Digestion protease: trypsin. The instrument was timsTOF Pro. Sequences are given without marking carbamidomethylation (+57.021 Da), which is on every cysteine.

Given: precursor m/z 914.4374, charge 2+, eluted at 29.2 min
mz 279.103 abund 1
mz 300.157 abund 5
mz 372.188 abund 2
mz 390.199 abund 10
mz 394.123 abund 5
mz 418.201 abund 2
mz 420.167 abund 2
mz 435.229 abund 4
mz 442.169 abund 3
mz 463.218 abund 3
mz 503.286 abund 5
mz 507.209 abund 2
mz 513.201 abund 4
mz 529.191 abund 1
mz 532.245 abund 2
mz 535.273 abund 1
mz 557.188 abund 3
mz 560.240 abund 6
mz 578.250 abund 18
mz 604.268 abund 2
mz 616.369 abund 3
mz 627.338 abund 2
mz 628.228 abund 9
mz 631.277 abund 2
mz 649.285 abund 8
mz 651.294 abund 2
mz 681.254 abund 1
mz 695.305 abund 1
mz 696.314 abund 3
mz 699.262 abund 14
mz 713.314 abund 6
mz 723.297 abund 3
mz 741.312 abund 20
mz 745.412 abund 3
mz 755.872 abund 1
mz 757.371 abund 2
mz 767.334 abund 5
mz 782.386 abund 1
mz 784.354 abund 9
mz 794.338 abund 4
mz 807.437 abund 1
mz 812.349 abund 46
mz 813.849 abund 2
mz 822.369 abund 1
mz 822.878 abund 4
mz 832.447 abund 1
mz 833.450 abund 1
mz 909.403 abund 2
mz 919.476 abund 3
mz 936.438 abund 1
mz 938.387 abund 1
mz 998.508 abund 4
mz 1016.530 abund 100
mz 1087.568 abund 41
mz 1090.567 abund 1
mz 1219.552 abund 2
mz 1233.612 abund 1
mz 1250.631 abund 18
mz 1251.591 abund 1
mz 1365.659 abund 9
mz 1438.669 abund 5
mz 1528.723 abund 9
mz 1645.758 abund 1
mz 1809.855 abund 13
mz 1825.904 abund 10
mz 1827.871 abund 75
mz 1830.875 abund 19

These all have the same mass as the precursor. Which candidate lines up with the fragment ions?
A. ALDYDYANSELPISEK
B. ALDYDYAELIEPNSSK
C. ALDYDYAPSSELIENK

Candidate C, ALDYDYAPSSELIENK.

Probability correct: 0.99
Assignments: 1016.530 y9, 1827.871 p, 812.349 b7, 1087.568 y10, 741.312 b6, 578.250 b5, 1250.631 y11, 390.199 y3, 1365.659 y12, 784.354 a7, 1528.723 y13, 713.314 a6, 560.240 b5-H2O, 1438.669 b13, 300.157 b3, 394.123 internal-DYD, 503.286 y4, 794.338 b7-H2O, 513.201 internal-YDYA, 435.229 a4, 745.412 y6, 723.297 b6-H2O, 557.188 internal-DYDY, 616.369 y5, 463.218 b4, 919.476 y8, 507.209 internal-LDYD, 909.403 b8, 372.188 y3-H2O, 627.338 internal-PSSELI, 833.450 y7 13C, 832.447 y7, 1233.612 y11-NH3